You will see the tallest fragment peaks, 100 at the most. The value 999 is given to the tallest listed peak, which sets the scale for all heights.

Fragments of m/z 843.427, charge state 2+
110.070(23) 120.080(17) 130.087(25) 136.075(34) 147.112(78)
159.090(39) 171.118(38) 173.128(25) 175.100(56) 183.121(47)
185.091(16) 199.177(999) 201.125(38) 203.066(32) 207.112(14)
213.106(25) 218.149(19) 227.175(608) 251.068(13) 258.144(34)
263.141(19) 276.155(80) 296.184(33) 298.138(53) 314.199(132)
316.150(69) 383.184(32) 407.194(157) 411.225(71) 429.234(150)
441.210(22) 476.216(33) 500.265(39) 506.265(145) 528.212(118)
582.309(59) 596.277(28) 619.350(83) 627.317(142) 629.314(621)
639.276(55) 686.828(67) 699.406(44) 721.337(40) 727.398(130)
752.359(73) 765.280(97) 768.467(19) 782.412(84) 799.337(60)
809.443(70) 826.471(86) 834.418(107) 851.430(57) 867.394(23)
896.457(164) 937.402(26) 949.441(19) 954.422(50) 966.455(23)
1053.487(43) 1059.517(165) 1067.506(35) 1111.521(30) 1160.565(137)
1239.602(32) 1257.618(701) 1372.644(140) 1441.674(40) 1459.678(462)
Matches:
1) LLSDPTYNYIVMEK (near certain)
Mods: none
Cleavages seen: 12 of 13
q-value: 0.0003
From protein: Peptidase_M13 domain-containing protein (HPBE_LOCUS19359, A0A3P8C7K1)
Location: 169-182
Organism: Heligmosomoides polygyrus
Precursor neutral mass: 1684.839 Da
Order not shown by the fragments: none
Peak labels:
130.087  y1-NH3
136.075  immonium Y
147.112  y1
173.128  internal LS-CO
201.125  internal LS
203.066  internal SD
227.175  b2
258.144  y2-H2O
276.155  y2
298.138  internal LSD-H2O
316.150  internal LSD
407.194  y3
411.225  b4-H2O
429.234  b4
476.216  internal PTYN
506.265  y4
619.350  y5
629.314  y10++
639.276  internal PTYNY
686.828  y11++
721.337  y12-H2O++
752.359  internal PTYNYI
782.412  y6
834.418  prec-H2O++
896.457  y7
1059.517  y8
1067.506  b9
1160.565  y9
1239.602  y10-H2O
1257.618  y10
1372.644  y11
1441.674  y12-H2O
1459.678  y12

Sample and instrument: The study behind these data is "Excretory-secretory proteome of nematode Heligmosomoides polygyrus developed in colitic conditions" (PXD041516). Sample origin: Heligmosomoides polygyrus bakeri. Sample conditions: material: excretory-secretory products; time: L4 stage (6 days post infection). Protein digestion was performed with trypsin. Which instrument? LTQ Orbitrap Elite.